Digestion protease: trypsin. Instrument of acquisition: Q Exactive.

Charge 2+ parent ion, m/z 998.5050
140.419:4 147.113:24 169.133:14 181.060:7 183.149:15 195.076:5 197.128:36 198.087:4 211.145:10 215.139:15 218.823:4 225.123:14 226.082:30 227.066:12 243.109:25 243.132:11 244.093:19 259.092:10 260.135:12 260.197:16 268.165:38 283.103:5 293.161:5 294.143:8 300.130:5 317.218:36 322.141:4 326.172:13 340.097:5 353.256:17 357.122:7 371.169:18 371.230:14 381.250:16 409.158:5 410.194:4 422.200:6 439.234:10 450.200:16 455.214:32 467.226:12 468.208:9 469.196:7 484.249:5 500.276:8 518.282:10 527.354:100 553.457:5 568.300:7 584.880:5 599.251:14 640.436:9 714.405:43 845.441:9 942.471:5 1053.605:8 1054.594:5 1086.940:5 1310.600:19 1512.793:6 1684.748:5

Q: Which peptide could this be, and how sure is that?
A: AGNQITDNESYYLPIGLK, probability 0.99

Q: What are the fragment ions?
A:
527.354	y(5)
268.165	int. PIG
317.218	y(3)
226.082	b(3)-NH3
243.109	b(3)
147.113	y(1)
371.169	b(4)
381.250	int. LPIG
260.197	y(2)
467.226	b(5)-NH3
640.436	y(6)
1053.605	y(9)
300.130	int. GNQ
484.249	b(5)

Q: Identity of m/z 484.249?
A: The ion b(5) gives the peak at m/z 484.249; it corresponds to the first 5 residues (AGNQI), charge 1+.